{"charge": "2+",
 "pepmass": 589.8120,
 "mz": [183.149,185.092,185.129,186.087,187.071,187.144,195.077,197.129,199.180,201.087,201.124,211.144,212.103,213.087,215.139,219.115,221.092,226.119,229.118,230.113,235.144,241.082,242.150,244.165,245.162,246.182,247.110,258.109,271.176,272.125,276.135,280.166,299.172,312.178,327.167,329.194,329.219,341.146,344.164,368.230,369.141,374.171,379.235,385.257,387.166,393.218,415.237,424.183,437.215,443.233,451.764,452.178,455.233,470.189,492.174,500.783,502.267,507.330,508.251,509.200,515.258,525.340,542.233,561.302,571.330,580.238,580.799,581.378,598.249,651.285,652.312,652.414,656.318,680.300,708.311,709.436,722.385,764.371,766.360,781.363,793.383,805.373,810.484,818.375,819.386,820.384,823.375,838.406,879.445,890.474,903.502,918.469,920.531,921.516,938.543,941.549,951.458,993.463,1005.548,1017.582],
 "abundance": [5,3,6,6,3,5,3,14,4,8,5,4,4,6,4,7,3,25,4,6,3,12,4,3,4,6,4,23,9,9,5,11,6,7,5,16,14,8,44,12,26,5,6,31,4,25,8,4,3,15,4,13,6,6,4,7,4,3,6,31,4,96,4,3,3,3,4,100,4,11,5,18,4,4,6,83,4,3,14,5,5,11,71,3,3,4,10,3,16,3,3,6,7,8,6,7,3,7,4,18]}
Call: [Formyl]-DPQTGAPVPLR (confidence 80%) / another sequence or form (confidence 20%)
Measured neutral mass: 1177.609 Da
Ions assigned: 183.15 = int PL-CO, 197.13 = int PV, 211.14 = int PL, 212.10 = int QT-H2O, 213.09 = a2, 226.12 = int PQ, 230.11 = int QT, 241.08 = b2, 271.18 = y2-NH3, 327.17 = int PQT, 341.15 = a3, 368.23 = y3-NH3, 369.14 = b3, 385.26 = y3, 452.18 = b4-H2O, 470.19 = b4, 509.20 = b5-H2O, 580.24 = b6-H2O, 581.38 = y5, 598.25 = b6, 652.41 = y6, 709.44 = y7, 810.48 = y8, 920.53 = y9-H2O, 921.52 = y9-NH3, 938.54 = y9, 1017.58 = y10-H2O

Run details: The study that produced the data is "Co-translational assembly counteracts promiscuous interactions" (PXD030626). Source organism: Saccharomyces cerevisiae. Strep-Tactin affinity pull-down eluates reduced (TCEP), alkylated (IAA), S-trap tryptic digestion, OASIS desalting; nano-LC C18 (50 cm) 90 min gradient, data-dependent HCD on Orbitrap Fusion Lumos. The sample: material: affinity pull-down eluate. Protease for the digest: trypsin. Measured on Orbitrap Fusion Lumos. Fragment m/z values are singly charged equivalents where a charge could be assigned, and as recorded otherwise.